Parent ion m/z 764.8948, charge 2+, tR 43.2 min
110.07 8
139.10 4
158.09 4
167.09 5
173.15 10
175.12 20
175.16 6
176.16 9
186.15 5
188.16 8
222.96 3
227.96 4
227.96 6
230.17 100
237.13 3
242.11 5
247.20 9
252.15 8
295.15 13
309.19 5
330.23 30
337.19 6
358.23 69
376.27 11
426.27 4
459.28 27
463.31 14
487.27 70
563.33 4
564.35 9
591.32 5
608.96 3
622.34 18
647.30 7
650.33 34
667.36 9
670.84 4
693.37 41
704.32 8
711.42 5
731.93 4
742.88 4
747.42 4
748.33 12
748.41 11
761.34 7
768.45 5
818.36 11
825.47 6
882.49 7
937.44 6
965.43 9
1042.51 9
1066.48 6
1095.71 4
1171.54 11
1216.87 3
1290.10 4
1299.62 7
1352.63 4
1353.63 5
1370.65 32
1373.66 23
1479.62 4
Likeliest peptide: (tmt)-QEC(cam)GGGFTSK(tmt), 99%
Precursor error: -0.4 ppm | Explained intensity: 51% | Bonds covered: 9 of 9 | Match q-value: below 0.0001
Peak identities:
230.17,tag ion
330.23,a(1)
358.23,b(1)
376.27,y(1)
459.28,a(2)
463.31,y(2)
487.27,b(2)
564.35,y(3)
647.30,b(3)
704.32,b(4)
711.42,y(4)
761.34,b(5)
768.45,y(5)
818.36,b(6)
825.47,y(6)
882.49,y(7)
937.44,a(7)
965.43,b(7)
1042.51,y(8)
1066.48,b(8)

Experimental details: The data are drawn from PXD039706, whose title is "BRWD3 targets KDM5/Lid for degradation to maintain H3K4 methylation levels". organism=Drosophila melanogaster. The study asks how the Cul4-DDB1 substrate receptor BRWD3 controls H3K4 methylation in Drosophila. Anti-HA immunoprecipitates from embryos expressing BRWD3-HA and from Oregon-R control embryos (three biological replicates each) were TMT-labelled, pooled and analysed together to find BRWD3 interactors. Recorded for this sample: material: embryos; time: 18-24 h after egg laying; extract: anti-HA immunoprecipitation; mixed conditions: BRWD3-HA IP and Oregon-R control IP, 3 replicates each. Digestion of the proteins employed trypsin. Instrument: Orbitrap Fusion (fragmentation by HCD).